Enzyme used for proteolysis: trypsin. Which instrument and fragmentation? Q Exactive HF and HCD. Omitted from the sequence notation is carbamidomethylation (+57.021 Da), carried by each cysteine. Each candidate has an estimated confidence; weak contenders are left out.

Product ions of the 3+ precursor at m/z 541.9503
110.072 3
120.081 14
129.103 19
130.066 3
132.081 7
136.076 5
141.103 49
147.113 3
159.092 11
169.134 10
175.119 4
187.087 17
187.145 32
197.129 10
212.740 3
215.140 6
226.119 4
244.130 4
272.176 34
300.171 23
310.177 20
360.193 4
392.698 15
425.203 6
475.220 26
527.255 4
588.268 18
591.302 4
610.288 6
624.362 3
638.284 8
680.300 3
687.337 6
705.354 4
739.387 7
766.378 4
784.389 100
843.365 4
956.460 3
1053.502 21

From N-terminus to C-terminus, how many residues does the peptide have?
13 residues in total.

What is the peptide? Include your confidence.
TLLDKPLYNDFER
Conf.: firm, 99%

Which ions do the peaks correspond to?
187.145 → a(2)
1053.502 → y(8)
120.081 → imm F
197.129 → b(2)-H2O
215.140 → b(2)
136.076 → imm Y
843.365 → y(6)
705.354 → y(11)(2+)
527.255 → y(8)(2+)
175.119 → y(1)
226.119 → y(3)(2+)
591.302 → y(9)(2+)
680.300 → y(5)
Apparently also in the isolation window: LWPVYDYK, 2+, precursor 542.28. Ions: y(1) 147.113, b(2) 300.171, y(2) 310.177, y(3) 425.203, y(4) 588.268, y(5) 687.337, y(6) 784.389